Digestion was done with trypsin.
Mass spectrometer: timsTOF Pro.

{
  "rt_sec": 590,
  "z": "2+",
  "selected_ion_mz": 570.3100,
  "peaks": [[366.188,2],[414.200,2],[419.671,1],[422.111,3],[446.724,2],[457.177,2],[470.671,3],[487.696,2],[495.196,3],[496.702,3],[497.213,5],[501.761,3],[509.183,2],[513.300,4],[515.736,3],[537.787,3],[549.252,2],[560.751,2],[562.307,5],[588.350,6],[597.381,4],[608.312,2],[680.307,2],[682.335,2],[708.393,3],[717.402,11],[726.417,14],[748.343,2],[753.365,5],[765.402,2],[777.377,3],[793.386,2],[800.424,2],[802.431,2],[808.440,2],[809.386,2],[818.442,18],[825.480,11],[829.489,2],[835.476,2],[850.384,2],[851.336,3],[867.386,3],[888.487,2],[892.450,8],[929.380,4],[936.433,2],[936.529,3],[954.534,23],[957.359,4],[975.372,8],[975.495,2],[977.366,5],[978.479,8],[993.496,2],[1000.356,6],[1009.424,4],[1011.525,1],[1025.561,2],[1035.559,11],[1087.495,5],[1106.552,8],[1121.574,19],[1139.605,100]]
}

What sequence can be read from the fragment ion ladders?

Neutral precursor mass: 1138.605 Da, from m/z 570.3100 at charge 2+.

Here is the y series, read from the C-terminus and starting from water plus a proton (19.018):
y ion 597.381: +578.363 = a stretch that the mass alone does not identify
y ion 726.417: +129.036 = E
y ion 825.480: +99.063 = V
y ion 954.534: +129.054 = E
y ion 1025.561: +71.027 = A
Gap from the last y ion to MH+: 114.05 = N

b ions in order from the N-terminus, measured from a proton (1.007):
b ion 414.200: +413.193 = a stretch that the mass alone does not identify
b ion 680.307: +266.107 = maybe E + H; order not shown
b ion 793.386: +113.079 = L/I
b ion 892.450: +99.064 = V
b ion 993.496: +101.046 = T
From the final b ion to the whole peptide (MH+ minus water): 128.11 = K

Joining the ladders at b 680.307 and y 597.381: 137.07 = H

Peptide matched to the spectrum: NAEVEHLVTK, computed mass 1138.598 Da. The mass differences alone cannot distinguish L from I.

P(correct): 99%
Peak labels:
597.381	y5
726.417	y6 +E
825.480	y7 +V
954.534	y8 +E
1025.561	y9 +A
414.200	b4
680.307	b6 +EH
793.386	b7 +L
892.450	b8 +V
446.724	b8(2+)
993.496	b9 +T
708.393	y6-18
936.529	y8-18
975.495	b9-18
1139.605	p